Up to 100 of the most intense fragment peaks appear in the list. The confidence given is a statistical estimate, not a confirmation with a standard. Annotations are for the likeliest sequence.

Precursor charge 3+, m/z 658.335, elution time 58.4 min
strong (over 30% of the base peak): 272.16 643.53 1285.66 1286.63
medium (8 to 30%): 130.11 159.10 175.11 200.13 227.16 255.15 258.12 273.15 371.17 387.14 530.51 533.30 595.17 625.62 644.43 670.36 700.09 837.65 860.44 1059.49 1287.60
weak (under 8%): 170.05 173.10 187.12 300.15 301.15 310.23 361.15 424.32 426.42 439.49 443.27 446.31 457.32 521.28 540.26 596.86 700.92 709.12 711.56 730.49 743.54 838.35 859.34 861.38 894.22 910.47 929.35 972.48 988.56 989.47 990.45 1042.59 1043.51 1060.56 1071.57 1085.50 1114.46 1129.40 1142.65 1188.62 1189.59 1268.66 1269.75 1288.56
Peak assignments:
643.53 y_11 2+
1285.66 y_11
272.16 a_2
1286.63 y_11 isotope
159.10 immonium W
387.14 b_3
860.44 y_7
700.09 y_12 2+
670.36 y_6
837.65 y_15 2+
533.30 y_5
595.17 y_10 2+
1059.49 y_9
530.51 y_9 2+
175.11 y_1
300.15 b_2
988.56 y_8
861.38 y_7 isotope
521.28 y_9-H2O 2+
1060.56 y_9 isotope
743.54 y_13 2+
446.31 y_4
1188.62 y_10
Interpretation: WLSTSIPEAQW[Trp->Kynurenin]HSSLAR
Certainty: very likely, 90%
Modified residues: oxidation to kynurenine on W11
Molecular formula: C88H133N25O27
Calculated mass: 1971.9803 Da
Matched intensity: 59%
Backbone bonds with an ion: 13 of 16
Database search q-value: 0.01
Precursor neutral mass: 1971.983 Da
Order taken from the database: W1-L2, S14-A16

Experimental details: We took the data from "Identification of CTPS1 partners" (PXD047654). The sample comes from Homo sapiens. Recorded for this sample: strain: HEK293T; material: cells; extract: GFP-Trap immunoprecipitate, on-bead tryptic digest. Peptides were produced with trypsin as the protease. The instrument in this experiment was Orbitrap Fusion; ions were fragmented by HCD. MS2 resolution: low (0.5 m/z tolerance).